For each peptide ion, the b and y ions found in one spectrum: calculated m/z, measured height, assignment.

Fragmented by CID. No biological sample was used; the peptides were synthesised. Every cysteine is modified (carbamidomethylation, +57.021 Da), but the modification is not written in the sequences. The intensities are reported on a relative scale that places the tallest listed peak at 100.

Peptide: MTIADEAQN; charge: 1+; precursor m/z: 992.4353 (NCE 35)
[417.217, 2] b4
[461.199, 4] y4
[532.244, 8] b5
[576.226, 8] y5
[647.263, 14] y6
[661.286, 19] b6
[732.323, 39] b7
[760.347, 12] y7
[860.382, 100] b8
[861.395, 7] y8

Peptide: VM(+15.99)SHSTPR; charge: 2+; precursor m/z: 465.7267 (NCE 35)
[175.119, 16] y1
[230.629, 11] y4++
[247.111, 16] b2
[272.172, 25] y2
[299.159, 11] y5++
[330.145, 14] b6++
[334.143, 27] b3
[342.675, 32] y6++
[373.219, 25] y3
[378.671, 7] b7++
[416.193, 57] y7++
[460.251, 48] y4
[471.202, 5] b4
[558.234, 20] b5
[597.310, 27] y5
[659.282, 18] b6
[684.342, 100] y6
[756.334, 7] b7

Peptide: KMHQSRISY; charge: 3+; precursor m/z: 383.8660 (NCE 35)
[182.081, 67] y1
[269.113, 22] y2
[377.198, 44] y6++
[397.202, 33] b3
[445.728, 22] y7++
[484.758, 56] b8++
[511.248, 100] y8++
[625.330, 33] y5
[753.389, 11] y6

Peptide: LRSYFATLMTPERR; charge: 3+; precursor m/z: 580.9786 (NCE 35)
[166.114, 15] y2++
[175.119, 13] y1
[230.635, 1] y3++
[270.192, 11] b2
[279.161, 13] y4++
[329.685, 7] y5++
[331.220, 10] y2
[334.182, 1] b5++
[357.224, 2] b3
[369.700, 2] b6++
[395.205, 11] y6++
[420.224, 10] b7++
[451.747, 13] y7++
[460.263, 7] y3
[476.766, 11] b8++
[502.271, 15] y8++
[520.288, 8] b4
[537.790, 22] y9++
[542.286, 9] b9++
[557.315, 46] y4
[592.810, 6] b10++
[611.324, 7] y10++
[641.337, 20] b11++
[658.363, 29] y5
[667.356, 7] b5
[692.856, 15] y11++
[705.858, 3] b12++
[736.372, 100] y12++
[738.393, 17] b6
[783.909, 30] b13++
[789.404, 10] y6
[814.422, 7] y13++
[839.441, 30] b7
[902.488, 3] y7
[952.525, 27] b8
[1003.535, 1] y8
[1083.566, 10] b9
[1184.613, 4] b10
[1410.709, 30] b12

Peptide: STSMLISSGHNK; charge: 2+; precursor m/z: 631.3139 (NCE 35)
[261.156, 16] y2
[276.119, 4] b3
[371.696, 2] y7++
[398.215, 8] y3
[407.159, 7] b4
[428.238, 5] y8++
[455.236, 22] y4
[493.758, 8] y9++
[501.240, 8] b10++
[520.244, 22] b5
[537.274, 55] y10++
[542.268, 34] y5
[558.261, 2] b11++
[587.798, 7] y11++
[720.360, 4] b7
[742.384, 100] y7
[807.392, 1] b8
[855.468, 48] y8
[864.413, 1] b9
[986.509, 12] y9
[1001.472, 25] b10
[1073.541, 15] y10
[1115.515, 8] b11

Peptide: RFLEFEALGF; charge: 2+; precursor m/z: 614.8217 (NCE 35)
[223.108, 32] y2
[336.192, 12] y3
[407.229, 7] y4
[417.261, 3] b3
[447.229, 22] b7++
[503.771, 57] b8++
[532.282, 100] b9++
[536.271, 7] y5
[546.303, 8] b4
[683.340, 6] y6
[693.372, 9] b5
[812.383, 2] y7
[822.414, 16] b6
[893.452, 44] b7
[1006.536, 78] b8
[1063.557, 26] b9

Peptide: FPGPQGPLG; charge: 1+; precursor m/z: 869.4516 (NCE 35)
[286.176, 6] y3
[343.198, 8] y4
[399.203, 1] b4
[471.256, 4] y5
[527.261, 16] b5
[568.309, 33] y6
[584.283, 23] b6
[625.330, 100] y7
[681.336, 3] b7
[722.383, 42] y8
[794.420, 39] b8

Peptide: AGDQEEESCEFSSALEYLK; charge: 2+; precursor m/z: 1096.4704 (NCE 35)
[372.151, 3] b4
[423.260, 23] y3
[501.194, 8] b5
[552.303, 30] y4
[630.237, 10] b6
[665.387, 27] y5
[736.424, 21] y6
[759.279, 23] b7
[823.456, 46] y7
[846.311, 13] b8
[910.488, 88] y8
[974.928, 10] y16++
[1006.342, 15] b9
[1032.441, 2] y17++
[1057.556, 67] y9
[1060.952, 3] y18++
[1135.384, 21] b10
[1186.599, 43] y10
[1282.453, 30] b11
[1346.630, 63] y11
[1369.485, 16] b12
[1433.662, 100] y12
[1456.517, 7] b13
[1527.554, 14] b14
[1562.704, 48] y13
[1640.638, 19] b15
[1691.747, 37] y14
[1769.681, 24] b16
[1820.789, 13] y15
[1932.744, 12] b17

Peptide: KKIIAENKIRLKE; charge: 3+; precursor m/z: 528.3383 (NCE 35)
[257.197, 2] b2
[276.155, 1] y2
[329.716, 1] y5++
[370.281, 2] b3
[389.239, 1] y3
[393.763, 1] y6++
[399.248, 3] b7++
[450.785, 17] y7++
[463.295, 4] b8++
[483.365, 3] b4
[519.837, 8] b9++
[545.341, 4] y4
[550.825, 7] y9++
[554.402, 1] b5
[597.888, 3] b10++
[607.367, 19] y10++
[654.430, 18] b11++
[658.425, 12] y5
[663.909, 67] y11++
[683.445, 8] b6
[718.477, 22] b12++
[727.956, 100] y12++
[786.520, 1] y6
[797.488, 2] b7
[900.562, 1] y7
[1100.642, 1] y9